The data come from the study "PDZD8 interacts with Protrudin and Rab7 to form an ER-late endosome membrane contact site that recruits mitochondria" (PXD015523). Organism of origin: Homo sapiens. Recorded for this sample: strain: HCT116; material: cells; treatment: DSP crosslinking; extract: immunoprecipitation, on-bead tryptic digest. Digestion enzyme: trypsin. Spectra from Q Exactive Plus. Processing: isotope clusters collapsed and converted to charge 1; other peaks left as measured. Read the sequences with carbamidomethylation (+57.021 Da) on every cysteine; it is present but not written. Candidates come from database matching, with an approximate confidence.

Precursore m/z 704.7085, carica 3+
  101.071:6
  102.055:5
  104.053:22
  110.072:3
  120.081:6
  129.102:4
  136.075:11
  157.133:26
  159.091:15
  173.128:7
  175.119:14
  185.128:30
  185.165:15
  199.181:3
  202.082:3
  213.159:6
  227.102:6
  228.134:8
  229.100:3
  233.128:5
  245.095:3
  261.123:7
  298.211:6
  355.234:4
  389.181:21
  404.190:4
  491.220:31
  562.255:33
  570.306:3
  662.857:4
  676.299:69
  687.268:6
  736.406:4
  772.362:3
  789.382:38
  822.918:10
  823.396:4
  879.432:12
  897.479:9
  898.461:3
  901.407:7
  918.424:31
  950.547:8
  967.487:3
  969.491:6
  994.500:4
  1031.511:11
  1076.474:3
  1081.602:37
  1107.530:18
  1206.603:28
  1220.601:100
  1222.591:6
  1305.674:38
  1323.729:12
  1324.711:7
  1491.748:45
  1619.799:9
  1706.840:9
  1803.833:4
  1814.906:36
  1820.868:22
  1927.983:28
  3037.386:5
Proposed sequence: ALLGPALKDAMLELNASNDR (confidence 99%)
Intensity explained: 50% | Bonds covered: 11 of 19 | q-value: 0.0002 | Protein match: Replication factor C subunit 2 (RFC2, P35250) | Organism: Homo sapiens
Ions assigned:
* 102.055 = Imm-E
* 104.053 = Imm-M
* 157.133 = a2
* 175.119 = y1
* 185.128 = b2
* 202.082 = internal SN
* 228.134 = internal LN
* 298.211 = b3
* 355.234 = b4
* 404.190 = y3
* 491.220 = y4
* 562.255 = y5
* 676.299 = y6
* 772.362 = y7-17
* 789.382 = y7
* 879.432 = y16(2+)
* 901.407 = y8-17
* 918.424 = y8
* 969.491 = b19(2+)
* 1031.511 = y9
* 1081.602 = b11
* 1323.729 = b13
* 1814.906 = y17
* 1927.983 = y18